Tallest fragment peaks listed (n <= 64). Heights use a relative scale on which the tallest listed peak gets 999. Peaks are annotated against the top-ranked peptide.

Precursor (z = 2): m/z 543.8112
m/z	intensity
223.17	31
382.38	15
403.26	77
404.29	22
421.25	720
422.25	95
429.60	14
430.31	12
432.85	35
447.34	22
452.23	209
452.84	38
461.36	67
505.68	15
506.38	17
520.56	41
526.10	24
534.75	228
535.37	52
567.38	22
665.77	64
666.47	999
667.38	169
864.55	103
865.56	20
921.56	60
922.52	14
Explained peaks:
223.17 → y2
421.25 → y4
567.38 → b2
666.47 → b3
864.55 → b5
921.56 → b6
403.26 → y4-H2O
534.75 → prec-H2O++
422.25 → y4 13C
667.38 → b3 13C
865.56 → b5 13C
922.52 → b6 13C
Best match: [+304.2071]-VYVPTGF (near certain)
PTMs: a TMTpro tag on the N-terminus
Molecular formula: C47[13C]7H80N8[15N]2O13
Calculated monoisotopic mass: 1085.6082 Da
Precursor error: -0.3 ppm
Share of listed intensity explained: 80%
Bond coverage: 4 of 6
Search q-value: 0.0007
Taxon: Homo sapiens
Measured neutral mass: 1085.608 Da
Peptide ends: one end was not made by the enzyme
Order taken from the database: V1-Y2, P4-T5

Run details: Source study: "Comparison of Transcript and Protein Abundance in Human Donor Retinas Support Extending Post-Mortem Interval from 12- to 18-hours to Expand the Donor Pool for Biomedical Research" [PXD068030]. The origin of the sample is Homo sapiens. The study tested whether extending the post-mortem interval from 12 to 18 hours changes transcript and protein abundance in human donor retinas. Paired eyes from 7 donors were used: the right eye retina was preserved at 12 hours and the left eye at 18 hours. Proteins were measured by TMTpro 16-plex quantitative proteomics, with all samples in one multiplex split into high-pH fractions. Retina punches were lysed in SDS/TEAB by bead beating and sonication, then S-Trap trypsin digested and TMTpro 16-plex labelled. The mixture was split into 20 online high-pH fractions, then run on low-pH 140-min RP LC on an Orbitrap Eclipse with SPS-MS3. Experimental condition: material: retina (macular punch inferior to fovea); mixed in multiplex: post-mortem interval 12 h and 18 h, 7 donors; fraction: high pH fraction 26% acetonitrile. Proteins were proteolysed with trypsin. Data were collected with CID fragmentation on Orbitrap Eclipse. Expect fragment mass errors of up to 0.5 m/z.